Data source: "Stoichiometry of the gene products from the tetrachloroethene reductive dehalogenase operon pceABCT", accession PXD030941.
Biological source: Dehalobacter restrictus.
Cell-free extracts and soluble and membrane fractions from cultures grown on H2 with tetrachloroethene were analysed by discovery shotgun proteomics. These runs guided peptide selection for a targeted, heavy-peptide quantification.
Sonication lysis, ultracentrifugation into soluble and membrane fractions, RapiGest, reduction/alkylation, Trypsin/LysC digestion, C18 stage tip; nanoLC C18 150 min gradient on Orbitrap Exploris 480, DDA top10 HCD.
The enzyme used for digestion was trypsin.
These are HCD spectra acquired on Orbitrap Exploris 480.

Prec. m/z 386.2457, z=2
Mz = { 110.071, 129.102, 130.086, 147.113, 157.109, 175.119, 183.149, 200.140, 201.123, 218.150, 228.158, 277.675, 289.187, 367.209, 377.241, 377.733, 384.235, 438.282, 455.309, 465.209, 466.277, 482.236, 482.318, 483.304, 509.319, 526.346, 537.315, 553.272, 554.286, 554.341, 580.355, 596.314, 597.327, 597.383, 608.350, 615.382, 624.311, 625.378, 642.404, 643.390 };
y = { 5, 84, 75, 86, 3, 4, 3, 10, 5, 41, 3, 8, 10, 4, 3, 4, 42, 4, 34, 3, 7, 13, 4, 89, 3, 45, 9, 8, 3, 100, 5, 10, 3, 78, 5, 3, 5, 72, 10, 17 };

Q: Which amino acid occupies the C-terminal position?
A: K (lysine).

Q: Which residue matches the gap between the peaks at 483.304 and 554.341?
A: The gap equals 71.037 and corresponds to alanine (A), which has a residue mass of 71.037.

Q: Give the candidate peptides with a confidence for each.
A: RINVAAK, confident, 99%

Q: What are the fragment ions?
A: b5 (554.34), b4 (483.30), y1 (147.11), y1-H2O (129.10), a6 (597.38), y1-NH3 (130.09), b6 (625.38), a5 (526.35), b3 (384.24), y2 (218.15), a4 (455.31), y3 (289.19), y2-H2O (200.14), b5-NH3 (537.32), b5++ (277.68), b4-NH3 (466.28), b6-NH3 (608.35), y2-NH3 (201.12), b3-NH3 (367.21), precursor-NH3++ (377.73), y6 (615.38), precursor-H2O++ (377.24)

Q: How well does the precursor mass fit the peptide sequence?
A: Calculation gives m/z 386.2454, hence an error of +0.7 ppm.

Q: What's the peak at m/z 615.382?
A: It is y6 at m/z 615.382: the last 6 residues (INVAAK), charge 1+.

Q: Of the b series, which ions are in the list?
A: b3, b4, b5 and b6.